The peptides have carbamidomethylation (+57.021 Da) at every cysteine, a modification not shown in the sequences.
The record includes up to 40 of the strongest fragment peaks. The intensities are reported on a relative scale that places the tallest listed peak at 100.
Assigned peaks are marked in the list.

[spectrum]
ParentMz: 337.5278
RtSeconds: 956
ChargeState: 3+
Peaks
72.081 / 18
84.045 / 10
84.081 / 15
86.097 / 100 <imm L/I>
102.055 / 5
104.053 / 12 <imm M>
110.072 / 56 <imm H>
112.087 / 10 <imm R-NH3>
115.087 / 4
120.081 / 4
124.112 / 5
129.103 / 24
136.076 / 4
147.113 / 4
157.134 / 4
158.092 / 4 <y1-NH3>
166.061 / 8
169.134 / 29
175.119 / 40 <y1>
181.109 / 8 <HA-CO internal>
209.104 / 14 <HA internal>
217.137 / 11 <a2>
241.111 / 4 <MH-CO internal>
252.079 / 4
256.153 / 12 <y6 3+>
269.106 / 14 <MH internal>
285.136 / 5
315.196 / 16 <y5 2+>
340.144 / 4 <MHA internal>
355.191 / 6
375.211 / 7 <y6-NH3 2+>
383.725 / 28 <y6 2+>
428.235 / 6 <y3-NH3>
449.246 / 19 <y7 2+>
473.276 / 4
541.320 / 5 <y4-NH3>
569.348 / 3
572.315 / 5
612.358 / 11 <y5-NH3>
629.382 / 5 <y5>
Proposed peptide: IMHAINRR
Confidence in the match: confident
Calculated monoisotopic mass: 1009.5604 Da; Bond coverage: 4 of 7; Protein: Dipeptidyl peptidase 4 (DPP4, P27487); Residues: 590-597; Protein's organism: Homo sapiens; Neutral mass: 1009.562 Da

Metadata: Taxon: Homo sapiens. Experimental condition: material: prostate tissue; clinical group: benign prostatic hyperplasia. The digesting enzyme was trypsin. The mass spectrometer used was Q Exactive, with HCD as the fragmentation method.